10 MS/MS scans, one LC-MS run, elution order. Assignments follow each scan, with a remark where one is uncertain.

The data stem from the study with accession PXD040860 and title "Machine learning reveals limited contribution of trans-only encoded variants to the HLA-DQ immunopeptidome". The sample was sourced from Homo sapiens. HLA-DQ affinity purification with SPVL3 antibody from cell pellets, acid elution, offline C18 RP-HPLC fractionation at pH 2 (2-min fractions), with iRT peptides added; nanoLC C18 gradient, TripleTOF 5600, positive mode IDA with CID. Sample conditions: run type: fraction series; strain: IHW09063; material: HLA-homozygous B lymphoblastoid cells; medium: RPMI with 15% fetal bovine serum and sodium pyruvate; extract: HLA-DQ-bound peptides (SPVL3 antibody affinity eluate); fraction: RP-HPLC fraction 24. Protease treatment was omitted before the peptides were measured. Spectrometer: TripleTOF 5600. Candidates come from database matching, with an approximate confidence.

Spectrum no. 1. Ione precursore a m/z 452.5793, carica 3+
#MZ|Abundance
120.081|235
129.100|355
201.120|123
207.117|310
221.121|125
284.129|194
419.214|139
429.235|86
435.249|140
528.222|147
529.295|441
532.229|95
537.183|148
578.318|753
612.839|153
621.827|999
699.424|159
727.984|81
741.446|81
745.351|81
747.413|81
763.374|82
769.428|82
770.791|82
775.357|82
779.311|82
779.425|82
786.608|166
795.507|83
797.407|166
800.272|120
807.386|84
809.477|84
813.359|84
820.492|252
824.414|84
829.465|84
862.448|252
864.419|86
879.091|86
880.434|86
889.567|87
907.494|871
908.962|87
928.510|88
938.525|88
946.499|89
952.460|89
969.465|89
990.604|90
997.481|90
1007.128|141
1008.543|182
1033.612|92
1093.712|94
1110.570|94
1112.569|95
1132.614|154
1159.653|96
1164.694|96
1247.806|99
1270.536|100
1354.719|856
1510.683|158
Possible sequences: no confident match

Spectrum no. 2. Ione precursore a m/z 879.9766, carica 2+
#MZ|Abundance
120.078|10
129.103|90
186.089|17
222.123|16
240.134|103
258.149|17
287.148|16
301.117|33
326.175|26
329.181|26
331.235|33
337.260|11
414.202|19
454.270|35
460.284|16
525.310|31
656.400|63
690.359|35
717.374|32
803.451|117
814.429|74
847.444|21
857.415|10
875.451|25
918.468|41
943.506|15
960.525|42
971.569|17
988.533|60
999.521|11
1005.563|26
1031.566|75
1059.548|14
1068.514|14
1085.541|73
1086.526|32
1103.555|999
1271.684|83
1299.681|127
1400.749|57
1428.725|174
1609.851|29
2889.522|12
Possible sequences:
1. NADLFRGTLDPVEKAL (prob. 99%)
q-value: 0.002
Assignments: 1103.555 (b10); 1428.725 (b13); 1299.681 (b12); 240.134 (internal-EK-H2O); 1271.684 (a12); 814.429 (b15^2+); 1085.541 (b10-H2O); 656.400 (y6); 988.533 (b9); 960.525 (a9); 454.270 (internal-PVEK); 301.117 (b3); 331.235 (y3); 1086.526 (b10-NH3); 717.374 (b6); 525.310 (internal-PVEKA); 1609.851 (b15-H2O); 329.181 (internal-EKA); 326.175 (internal-LDP); 875.451 (b8); 847.444 (a8); 414.202 (b4); 186.089 (b2); 258.149 (internal-EK); 460.284 (y4)

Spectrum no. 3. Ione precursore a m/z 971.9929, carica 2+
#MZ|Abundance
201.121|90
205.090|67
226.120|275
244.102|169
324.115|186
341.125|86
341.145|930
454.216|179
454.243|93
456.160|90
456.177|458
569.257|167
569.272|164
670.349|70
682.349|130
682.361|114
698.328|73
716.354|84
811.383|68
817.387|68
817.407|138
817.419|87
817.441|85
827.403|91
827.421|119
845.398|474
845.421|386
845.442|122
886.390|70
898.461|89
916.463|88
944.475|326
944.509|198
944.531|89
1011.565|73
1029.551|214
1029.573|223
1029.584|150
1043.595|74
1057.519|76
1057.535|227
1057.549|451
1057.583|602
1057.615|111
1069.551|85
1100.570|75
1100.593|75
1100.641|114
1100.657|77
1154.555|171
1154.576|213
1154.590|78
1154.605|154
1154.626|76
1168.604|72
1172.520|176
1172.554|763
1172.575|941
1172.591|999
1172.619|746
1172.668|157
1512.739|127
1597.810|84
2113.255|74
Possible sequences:
1. ESIRETEVIDPQDLLEG (prob. 90%)
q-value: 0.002
Assignments: 1172.575 (b10); 341.145 (internal-DPQ); 845.398 (b7); 456.177 (internal-DPQD); 1057.549 (b9); 944.475 (b8); 1029.551 (a9); 1154.576 (b10-H2O); 817.407 (a7); 1512.739 (b13); 827.403 (b7-H2O); 898.461 (y16-H2O^2+); 916.463 (a8); 716.354 (b6); 698.328 (b6-H2O); 886.390 (y8); 205.090 (y2)

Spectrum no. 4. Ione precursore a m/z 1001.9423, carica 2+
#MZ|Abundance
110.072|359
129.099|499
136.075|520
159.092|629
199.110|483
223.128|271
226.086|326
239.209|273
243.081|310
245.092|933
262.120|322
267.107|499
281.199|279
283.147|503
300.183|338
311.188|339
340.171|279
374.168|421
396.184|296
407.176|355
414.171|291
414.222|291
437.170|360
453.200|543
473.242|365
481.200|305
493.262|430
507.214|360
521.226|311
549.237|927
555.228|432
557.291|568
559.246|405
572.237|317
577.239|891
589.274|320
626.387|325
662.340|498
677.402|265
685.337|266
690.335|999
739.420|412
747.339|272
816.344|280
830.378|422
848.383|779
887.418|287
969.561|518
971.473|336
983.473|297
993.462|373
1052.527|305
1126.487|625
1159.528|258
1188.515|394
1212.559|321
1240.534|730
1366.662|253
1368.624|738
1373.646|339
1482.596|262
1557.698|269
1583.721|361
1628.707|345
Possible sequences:
1. YFEHIGTYDNQMEIWG (prob. 99%)
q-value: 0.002
Assignments: 690.335 (b5); 577.239 (b4); 848.383 (b7); 1368.624 (b11); 1240.534 (b10); 159.092 (imm W); 1126.487 (b9); 136.075 (imm Y); 283.147 (a2); 662.340 (a5); 830.378 (b7-H2O); 559.246 (b4-H2O); 993.462 (precursor-NH3^2+); 437.170 (internal-GTYD); 110.072 (imm H); 1628.707 (b13); 262.120 (y2); 747.339 (b6); 1482.596 (b12-NH3)

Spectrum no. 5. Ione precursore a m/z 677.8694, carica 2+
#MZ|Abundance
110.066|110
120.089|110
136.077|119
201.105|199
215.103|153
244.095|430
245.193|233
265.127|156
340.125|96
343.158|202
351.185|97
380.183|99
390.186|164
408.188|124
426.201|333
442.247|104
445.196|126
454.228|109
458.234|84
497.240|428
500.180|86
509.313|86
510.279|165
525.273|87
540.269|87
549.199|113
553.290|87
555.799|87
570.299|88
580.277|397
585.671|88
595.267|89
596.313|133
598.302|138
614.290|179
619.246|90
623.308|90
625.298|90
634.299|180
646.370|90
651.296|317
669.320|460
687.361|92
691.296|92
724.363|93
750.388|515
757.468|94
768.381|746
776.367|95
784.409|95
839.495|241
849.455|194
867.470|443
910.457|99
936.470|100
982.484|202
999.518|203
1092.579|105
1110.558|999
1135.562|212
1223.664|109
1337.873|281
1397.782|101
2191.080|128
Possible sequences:
1. (-17.03)-QGKEATAVVDQIL (prob. 99%)
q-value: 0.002
Assignments: 1110.558 (b11); 768.381 (b8); 750.388 (b8-H2O); 669.320 (b7); 867.470 (b9); 244.095 (internal-DQ); 497.240 (b5); 580.277 (b6-H2O); 426.201 (b4); 651.296 (b7-H2O); 245.193 (y2); 982.484 (b10); 849.455 (b9-H2O); 215.103 (internal-VD); 598.302 (b6); 408.188 (b4-H2O); 1223.664 (b12); 1092.579 (b11-H2O); 757.468 (y7); 570.299 (y5-NH3); 555.799 (b11^2+)

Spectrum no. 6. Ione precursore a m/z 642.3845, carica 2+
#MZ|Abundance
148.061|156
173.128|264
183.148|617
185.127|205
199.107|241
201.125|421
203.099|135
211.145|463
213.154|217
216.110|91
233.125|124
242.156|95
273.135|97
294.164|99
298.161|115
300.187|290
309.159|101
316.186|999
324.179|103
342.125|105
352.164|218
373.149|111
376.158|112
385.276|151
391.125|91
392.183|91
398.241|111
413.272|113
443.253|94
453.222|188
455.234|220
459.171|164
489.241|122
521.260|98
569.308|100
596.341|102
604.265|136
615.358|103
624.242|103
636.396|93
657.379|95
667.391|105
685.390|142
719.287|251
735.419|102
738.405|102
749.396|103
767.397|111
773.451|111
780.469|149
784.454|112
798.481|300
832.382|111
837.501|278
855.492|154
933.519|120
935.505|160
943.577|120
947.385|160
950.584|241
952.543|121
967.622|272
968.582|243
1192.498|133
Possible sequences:
1. TVVIASNIGLPIS (prob. 95%)
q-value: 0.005
Assignments: 316.186 (y3); 201.125 (b2); 798.481 (b8); 300.187 (b3); 837.501 (b9-H2O); 173.128 (a2); 968.582 (b10); 950.584 (b10-H2O); 855.492 (b9); 385.276 (a4); 780.469 (b8-H2O); 685.390 (b7); 413.272 (b4); 398.241 (internal-NIGL); 667.391 (b7-H2O)

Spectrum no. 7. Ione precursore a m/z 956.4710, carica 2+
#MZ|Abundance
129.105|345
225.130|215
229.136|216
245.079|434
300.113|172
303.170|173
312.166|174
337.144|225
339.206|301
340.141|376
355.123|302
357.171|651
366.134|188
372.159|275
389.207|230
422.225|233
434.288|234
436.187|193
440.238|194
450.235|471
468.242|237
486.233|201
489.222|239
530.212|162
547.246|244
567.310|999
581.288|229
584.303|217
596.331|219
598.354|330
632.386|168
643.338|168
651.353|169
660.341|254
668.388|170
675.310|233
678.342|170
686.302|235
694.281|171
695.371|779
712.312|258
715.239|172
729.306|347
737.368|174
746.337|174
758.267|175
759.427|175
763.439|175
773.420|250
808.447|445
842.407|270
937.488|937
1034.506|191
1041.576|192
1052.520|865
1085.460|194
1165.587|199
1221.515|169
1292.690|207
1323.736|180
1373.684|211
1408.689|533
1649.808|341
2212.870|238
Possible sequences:
1. (-17.03)-QVKIDQIEDLQDQLED (prob. 99%)
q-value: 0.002
Assignments: 567.310 (b5); 937.488 (b8); 1052.520 (b9); 695.371 (b6); 357.171 (internal-IDQ); 1408.689 (b12); 808.447 (b7); 245.079 (y2-H2O); 729.306 (y6-H2O); 1649.808 (b14); 339.206 (b3); 842.407 (y7-H2O); 1165.587 (b10); 1034.506 (b9-H2O); 678.342 (b6-NH3)

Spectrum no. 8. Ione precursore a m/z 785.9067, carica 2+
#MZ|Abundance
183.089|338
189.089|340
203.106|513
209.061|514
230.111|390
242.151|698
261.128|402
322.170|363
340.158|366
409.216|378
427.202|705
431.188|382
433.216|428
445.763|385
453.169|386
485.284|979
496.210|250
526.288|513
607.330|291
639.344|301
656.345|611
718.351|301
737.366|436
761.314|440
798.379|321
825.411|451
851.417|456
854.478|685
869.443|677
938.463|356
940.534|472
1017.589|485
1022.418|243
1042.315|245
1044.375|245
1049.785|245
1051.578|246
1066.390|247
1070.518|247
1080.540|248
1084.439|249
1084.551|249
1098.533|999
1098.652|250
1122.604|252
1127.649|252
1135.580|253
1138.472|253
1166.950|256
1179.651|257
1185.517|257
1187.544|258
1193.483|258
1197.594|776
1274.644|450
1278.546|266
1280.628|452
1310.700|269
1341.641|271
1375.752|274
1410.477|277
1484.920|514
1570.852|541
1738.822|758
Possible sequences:
1. TQPISEVVDEVIQN (prob. 80%)
Assignments: 1098.533 (b10); 1197.594 (b11); 854.478 (b8); 656.345 (b6); 526.288 (internal-PISEV); 737.366 (b7-H2O); 261.128 (y2); 230.111 (b2); 798.379 (y7-H2O); 1341.641 (y12); 1310.700 (b12); 1080.540 (b10-H2O)

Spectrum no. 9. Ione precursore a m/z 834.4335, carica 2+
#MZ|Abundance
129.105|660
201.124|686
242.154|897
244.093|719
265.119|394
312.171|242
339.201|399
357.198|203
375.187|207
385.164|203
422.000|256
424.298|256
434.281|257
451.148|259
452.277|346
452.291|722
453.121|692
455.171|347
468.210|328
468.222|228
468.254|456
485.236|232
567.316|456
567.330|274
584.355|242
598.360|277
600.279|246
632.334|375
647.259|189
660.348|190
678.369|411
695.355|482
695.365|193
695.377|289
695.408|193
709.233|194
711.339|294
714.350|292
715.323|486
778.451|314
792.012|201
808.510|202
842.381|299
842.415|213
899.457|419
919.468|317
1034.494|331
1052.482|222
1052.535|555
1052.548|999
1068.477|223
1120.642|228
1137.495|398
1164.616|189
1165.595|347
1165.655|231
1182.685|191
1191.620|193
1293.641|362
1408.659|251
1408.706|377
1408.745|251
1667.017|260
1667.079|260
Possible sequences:
1. (-17.03)-QVKIDQIEDLQDQL (prob. 99%)
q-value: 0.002
Assignments: 242.154 (y2-H2O); 452.291 (b4); 1052.535 (b9); 567.316 (b5); 678.369 (b6-NH3); 339.201 (b3); 1408.706 (b12); 1293.641 (b11); 1165.595 (b10); 1034.494 (b9-H2O); 919.468 (b8-H2O); 842.381 (y7-H2O); 714.350 (y6-NH3); 695.377 (b6); 434.281 (b4-H2O); 424.298 (a4); 485.236 (y4-H2O); 375.187 (y3)

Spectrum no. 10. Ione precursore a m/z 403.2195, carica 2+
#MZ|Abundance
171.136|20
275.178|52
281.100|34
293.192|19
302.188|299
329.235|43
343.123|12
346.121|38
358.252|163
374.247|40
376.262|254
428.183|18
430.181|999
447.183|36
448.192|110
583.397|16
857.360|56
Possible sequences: no reliable match